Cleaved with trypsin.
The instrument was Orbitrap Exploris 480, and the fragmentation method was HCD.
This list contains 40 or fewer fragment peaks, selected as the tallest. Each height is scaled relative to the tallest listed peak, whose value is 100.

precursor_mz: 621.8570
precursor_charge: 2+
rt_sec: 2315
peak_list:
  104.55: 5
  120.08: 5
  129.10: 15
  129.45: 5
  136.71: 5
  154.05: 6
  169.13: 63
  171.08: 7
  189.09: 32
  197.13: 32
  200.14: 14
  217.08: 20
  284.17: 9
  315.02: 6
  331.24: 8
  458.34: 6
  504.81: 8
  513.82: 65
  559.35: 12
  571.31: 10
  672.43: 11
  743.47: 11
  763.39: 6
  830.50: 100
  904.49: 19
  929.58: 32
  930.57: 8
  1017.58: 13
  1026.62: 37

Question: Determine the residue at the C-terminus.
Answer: Residue: lysine (K).

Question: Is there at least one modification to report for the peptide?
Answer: No reportable modification.

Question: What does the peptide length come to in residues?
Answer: 12 residues.

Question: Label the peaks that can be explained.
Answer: 830.50 is y8 | 513.82 is y10^2+ | 169.13 is PV-28 internal | 1026.62 is y10 | 197.13 is PV internal | 929.58 is y9 | 189.09 is a2 | 217.08 is b2 | 129.10 is y1-18 | 559.35 is y5 | 743.47 is y7 | 672.43 is y6 | 504.81 is y10-18^2+ | 331.24 is y3

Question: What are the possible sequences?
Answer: SEPVSAILDAIK (99%)